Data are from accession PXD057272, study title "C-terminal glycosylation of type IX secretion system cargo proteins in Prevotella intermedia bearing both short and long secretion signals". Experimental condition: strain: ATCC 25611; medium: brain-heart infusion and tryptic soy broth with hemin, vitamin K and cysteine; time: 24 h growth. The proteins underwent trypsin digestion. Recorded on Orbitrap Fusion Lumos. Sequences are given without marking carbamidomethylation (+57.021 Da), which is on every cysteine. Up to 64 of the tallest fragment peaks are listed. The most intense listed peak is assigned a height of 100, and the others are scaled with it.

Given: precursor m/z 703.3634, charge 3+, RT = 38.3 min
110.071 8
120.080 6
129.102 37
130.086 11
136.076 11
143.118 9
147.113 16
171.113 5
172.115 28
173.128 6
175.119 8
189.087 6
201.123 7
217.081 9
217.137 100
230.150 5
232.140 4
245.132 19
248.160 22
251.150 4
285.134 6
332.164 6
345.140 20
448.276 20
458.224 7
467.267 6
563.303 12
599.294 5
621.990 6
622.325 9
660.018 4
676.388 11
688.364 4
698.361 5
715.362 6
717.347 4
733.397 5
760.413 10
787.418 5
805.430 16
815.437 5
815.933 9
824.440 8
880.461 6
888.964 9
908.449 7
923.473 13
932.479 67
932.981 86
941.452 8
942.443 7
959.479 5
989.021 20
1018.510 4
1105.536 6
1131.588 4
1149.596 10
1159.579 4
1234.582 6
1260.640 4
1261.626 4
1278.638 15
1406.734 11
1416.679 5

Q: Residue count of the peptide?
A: Length: 18 residues.

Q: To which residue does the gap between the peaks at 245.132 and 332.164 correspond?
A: gap=87.032; residue=serine (S); residue mass=87.032

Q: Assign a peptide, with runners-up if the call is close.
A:
1) MLSEQLKESEKEIDSLTK	99%

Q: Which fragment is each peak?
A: 129.10 is y1-H2O+, 130.09 is y1-NH3+, 147.11 is y1+, 173.13 is int(LS-CO), 189.09 is int(SE-CO), 201.12 is int(LS), 217.08 is int(SE), 217.14 is a2+, 230.15 is y2-H2O+, 245.13 is b2+, 248.16 is y2+, 332.16 is b3+, 345.14 is int(SEQ), 448.28 is y4+, 458.22 is int(LSEQ), 467.27 is y8++, 563.30 is y5+, 621.99 is y16+++, 622.33 is y16+++ isotope, 676.39 is y6+, 760.41 is y13++, 787.42 is y7-H2O+, 805.43 is y7+, 815.44 is y14-H2O++, 815.93 is y14-NH3++, 824.44 is y14++, 888.96 is y15++, 923.47 is y16-H2O++, 932.48 is y16++, 932.98 is y16++ isotope, 959.48 is b8+, 989.02 is y17++, 1131.59 is y10-H2O+, 1149.60 is y10+, 1260.64 is y11-H2O+, 1278.64 is y11+, 1406.73 is y12+